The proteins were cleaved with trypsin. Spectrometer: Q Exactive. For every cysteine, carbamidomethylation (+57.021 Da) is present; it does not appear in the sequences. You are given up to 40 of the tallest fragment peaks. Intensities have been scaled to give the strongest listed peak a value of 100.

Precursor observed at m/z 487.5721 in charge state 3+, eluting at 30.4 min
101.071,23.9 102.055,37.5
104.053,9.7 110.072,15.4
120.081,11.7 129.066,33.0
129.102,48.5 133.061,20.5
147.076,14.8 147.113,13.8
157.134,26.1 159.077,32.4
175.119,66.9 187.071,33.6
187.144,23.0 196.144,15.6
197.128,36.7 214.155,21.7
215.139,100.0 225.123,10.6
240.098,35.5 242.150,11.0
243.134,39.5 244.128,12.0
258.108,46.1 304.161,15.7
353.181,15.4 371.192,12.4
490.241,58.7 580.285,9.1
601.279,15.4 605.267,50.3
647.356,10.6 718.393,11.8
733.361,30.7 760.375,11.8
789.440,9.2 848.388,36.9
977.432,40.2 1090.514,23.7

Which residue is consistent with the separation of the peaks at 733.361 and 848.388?
The observed gap, 115.027, agrees with the residue mass of aspartate (D), 115.027.

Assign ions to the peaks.
y1 175.119 | y2 304.161 | y3 490.241 | y4 605.267 | y5 733.361 | y6 848.388 | y7 977.432 | y8 1090.514 | b2 243.134 | b3 371.192 | y9-17^2+ 601.279 | b2-18 225.123 | b3-18 353.181 | a2 215.139 | int QL-28 214.155 | int EQ-18 240.098 | int QL 242.150 | int DK 244.128 | int EQ 258.108 | Imm-Q 101.071 | Imm-E 102.055

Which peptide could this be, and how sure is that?
IEQLEDKDWER, 0.99